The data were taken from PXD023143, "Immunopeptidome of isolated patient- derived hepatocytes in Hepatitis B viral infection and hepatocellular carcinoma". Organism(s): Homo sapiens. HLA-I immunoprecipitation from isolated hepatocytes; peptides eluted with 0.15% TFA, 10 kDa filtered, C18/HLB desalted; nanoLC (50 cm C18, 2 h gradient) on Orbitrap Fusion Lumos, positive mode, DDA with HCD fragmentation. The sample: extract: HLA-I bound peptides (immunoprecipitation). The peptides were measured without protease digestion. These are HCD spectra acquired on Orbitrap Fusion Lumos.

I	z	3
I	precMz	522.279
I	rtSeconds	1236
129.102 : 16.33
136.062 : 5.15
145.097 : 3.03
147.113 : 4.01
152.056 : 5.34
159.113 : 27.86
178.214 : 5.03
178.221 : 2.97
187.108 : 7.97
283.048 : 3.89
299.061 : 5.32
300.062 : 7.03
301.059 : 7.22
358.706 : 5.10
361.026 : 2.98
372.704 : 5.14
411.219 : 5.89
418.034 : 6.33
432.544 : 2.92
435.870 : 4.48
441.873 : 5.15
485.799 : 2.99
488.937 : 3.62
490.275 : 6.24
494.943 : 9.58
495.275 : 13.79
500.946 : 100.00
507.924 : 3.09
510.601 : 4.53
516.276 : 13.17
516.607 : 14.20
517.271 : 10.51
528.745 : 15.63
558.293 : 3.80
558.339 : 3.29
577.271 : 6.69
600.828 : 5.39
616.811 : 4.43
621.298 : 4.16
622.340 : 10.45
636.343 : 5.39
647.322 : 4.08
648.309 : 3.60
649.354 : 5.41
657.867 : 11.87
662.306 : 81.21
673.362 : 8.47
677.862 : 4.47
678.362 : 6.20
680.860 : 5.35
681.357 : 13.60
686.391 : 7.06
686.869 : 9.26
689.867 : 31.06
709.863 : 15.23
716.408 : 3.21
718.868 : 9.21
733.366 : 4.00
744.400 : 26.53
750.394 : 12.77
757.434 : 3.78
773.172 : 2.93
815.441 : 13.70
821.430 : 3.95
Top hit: SVSRVGSAAQTRAM(+15.99)K (prob. 99%)
Formula: C62H113N23O22S
Share of listed intensity explained: 57%
Cleavages seen: 8 of 14
Neutral mass: 1563.815 Da
Peak annotations: y1-H2O (129.102); y1 (147.113); a2 (159.113); b2 (187.108); b8++ (372.704); y7++ (411.219); prec-CH4SO+++ (500.946); prec-H2O+++ (516.276); prec-NH3+++ (516.607); y5-CH4SO (558.339); b12++ (600.828); y5 (622.340); b13++ (636.343); y13-CH4SO++ (657.867); b7 (673.362); y13-H2O++ (680.860); y13-NH3++ (681.357); y6-CH4SO (686.391); y13++ (689.867); b14++ (709.863); a8 (716.408); y6-NH3 (733.366); b8 (744.400); y6 (750.394); y7-CH4SO (757.434); b9 (815.441); y7 (821.430)